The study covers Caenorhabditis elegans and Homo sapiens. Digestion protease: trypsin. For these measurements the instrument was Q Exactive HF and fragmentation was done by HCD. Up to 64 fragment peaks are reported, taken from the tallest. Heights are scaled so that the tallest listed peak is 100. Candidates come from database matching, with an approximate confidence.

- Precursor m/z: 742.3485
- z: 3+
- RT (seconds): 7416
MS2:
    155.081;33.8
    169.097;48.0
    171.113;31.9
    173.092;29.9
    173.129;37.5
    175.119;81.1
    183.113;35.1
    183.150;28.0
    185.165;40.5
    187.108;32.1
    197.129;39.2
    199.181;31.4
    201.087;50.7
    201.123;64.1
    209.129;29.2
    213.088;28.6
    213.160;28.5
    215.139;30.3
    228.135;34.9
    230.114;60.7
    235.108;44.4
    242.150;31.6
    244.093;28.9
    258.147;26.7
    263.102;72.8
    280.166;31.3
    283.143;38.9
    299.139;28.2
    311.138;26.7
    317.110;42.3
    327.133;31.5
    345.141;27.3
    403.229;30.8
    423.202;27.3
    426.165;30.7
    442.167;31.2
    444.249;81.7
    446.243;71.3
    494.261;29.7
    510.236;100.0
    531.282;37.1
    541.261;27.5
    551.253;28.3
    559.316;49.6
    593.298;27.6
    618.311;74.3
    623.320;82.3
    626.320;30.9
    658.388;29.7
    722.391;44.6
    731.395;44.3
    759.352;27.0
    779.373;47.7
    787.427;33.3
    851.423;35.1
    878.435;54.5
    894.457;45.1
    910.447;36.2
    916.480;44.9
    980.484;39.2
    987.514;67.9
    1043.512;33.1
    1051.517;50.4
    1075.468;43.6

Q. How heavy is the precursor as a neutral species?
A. 2224.024 Da = 3 × (m/z − 1.00728).

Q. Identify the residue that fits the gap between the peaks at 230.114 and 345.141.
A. A residue mass of 115.027, that of aspartate (D), matches the observed gap of 115.027.

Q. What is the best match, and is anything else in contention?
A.
1) TQDTIAESNDVAEEVLSTM[Oxidation]R - high

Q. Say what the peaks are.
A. 175.119 = y1; 213.088 = b2-NH3; 230.114 = b2; 317.110 = internal SND; 327.133 = b3-H2O; 345.141 = b3; 423.202 = y3; 510.236 = y4; 541.261 = b5-H2O; 623.320 = y5; 658.388 = y6-CH4SO; 722.391 = y6; 759.352 = b7; 851.423 = y7; 916.480 = y8-CH4SO; 980.484 = y8; 987.514 = y9-CH4SO; 1051.517 = y9; 1075.468 = b10

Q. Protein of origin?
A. ABC-type antigen peptide transporter (haf-4, Q9TZD9, Caenorhabditis elegans), residues 351 to 370.

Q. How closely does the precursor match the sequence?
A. With a calculated m/z of 742.3461, the error comes to +3.2 ppm.

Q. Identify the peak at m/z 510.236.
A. The peak at m/z 510.236 is assigned to y4, which represents the last 4 residues (STMR), charge 1+.